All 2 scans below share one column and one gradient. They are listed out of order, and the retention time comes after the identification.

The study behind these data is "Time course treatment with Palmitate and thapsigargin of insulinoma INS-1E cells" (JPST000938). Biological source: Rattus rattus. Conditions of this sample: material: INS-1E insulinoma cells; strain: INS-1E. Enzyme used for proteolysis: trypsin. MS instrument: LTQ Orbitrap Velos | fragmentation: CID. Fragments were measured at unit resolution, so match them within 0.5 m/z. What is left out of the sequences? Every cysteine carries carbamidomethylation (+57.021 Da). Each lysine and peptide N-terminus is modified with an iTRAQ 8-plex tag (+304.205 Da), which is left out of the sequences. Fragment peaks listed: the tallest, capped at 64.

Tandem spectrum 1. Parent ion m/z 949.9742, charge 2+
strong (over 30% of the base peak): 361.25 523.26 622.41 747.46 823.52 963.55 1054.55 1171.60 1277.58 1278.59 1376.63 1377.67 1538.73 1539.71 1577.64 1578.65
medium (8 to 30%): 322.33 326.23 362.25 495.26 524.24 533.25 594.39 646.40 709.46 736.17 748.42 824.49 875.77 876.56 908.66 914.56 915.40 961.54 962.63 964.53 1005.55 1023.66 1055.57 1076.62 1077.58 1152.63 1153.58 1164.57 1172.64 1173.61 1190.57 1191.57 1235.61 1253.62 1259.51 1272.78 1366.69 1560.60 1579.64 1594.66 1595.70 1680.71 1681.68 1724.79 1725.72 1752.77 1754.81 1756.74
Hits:
- W[Dioxidation]VSNISETLGDGER 90%
Fragment annotation:
361.25	y3
533.25	y5
646.40	y6
747.46	y7
876.56	y8
963.55	y9
1076.62	y10
1190.57	y11
1277.58	y12
1376.63	y13
523.26	b1
622.41	b2
709.46	b3
823.52	b4
1023.66	b6
1152.63	b7
1253.62	b8
1366.69	b9
1538.73	b11
1595.70	b12
1724.79	b13
1005.55	b6-H2O
1235.61	b8-H2O
495.26	a1
594.39	a2
908.66	a5
362.25	y3 isotope
524.24	b1 isotope
748.42	y7 isotope
824.49	b4 isotope
964.53	y9 isotope
1077.58	y10 isotope
1153.58	b7 isotope
1191.57	y11 isotope
1278.59	y12 isotope
1377.67	y13 isotope
1539.71	b11 isotope
1725.72	b13 isotope
Eluted at 50.0 min

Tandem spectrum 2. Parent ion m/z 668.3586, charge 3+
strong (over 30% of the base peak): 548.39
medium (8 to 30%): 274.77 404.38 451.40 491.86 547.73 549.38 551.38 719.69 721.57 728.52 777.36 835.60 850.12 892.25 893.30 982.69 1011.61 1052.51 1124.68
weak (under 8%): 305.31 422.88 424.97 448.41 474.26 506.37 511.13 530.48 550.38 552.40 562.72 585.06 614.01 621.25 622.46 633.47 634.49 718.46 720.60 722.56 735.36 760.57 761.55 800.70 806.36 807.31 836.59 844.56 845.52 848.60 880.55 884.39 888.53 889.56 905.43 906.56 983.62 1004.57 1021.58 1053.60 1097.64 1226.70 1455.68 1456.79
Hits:
- VFVANFDENDPK 99%
Fragment annotation:
451.40	y1
548.39	y2
274.77	y2 2+
906.56	y5
1021.58	y6
585.06	y7 2+
800.70	y11 2+
404.38	b1
551.38	b2
721.57	b4
835.60	b5
982.69	b6
491.86	b6 2+
1097.64	b7
1226.70	b8
614.01	b8 2+
1455.68	b10
728.52	b10 2+
530.48	y2-H2O
760.57	y4-NH3
888.53	y5-H2O
889.56	y5-NH3
1004.57	y6-NH3
719.69	b10-H2O 2+
622.46	a3
777.36	b11 2+ or y4
552.40	b2 isotope
722.56	b4 isotope
836.59	b5 isotope
983.62	b6 isotope
1456.79	b10 isotope
Eluted at 49.7 min